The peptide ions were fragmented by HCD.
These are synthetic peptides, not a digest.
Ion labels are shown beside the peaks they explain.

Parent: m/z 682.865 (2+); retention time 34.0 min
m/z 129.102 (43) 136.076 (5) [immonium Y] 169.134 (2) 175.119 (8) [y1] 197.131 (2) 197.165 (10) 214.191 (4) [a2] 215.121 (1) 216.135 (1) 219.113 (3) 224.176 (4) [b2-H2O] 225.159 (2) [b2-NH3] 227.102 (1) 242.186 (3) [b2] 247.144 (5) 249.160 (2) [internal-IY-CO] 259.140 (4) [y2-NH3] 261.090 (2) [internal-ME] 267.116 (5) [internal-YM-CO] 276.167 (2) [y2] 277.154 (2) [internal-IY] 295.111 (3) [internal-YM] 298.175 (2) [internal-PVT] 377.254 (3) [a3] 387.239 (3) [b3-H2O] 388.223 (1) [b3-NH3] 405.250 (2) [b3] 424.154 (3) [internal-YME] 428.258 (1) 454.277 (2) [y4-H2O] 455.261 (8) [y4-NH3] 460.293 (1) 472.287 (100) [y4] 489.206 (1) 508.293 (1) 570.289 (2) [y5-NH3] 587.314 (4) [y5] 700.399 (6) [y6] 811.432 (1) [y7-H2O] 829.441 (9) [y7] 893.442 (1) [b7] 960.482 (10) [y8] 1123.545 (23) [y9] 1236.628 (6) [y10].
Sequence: KIYMEIDPVTR, high
Elemental formula: C61H101N15O18S
Calculated mass: 1363.7170 Da
Bonds covered: 9 of 10
Precursor neutral mass: 1363.715 Da
Order not shown by the fragments: P8-V9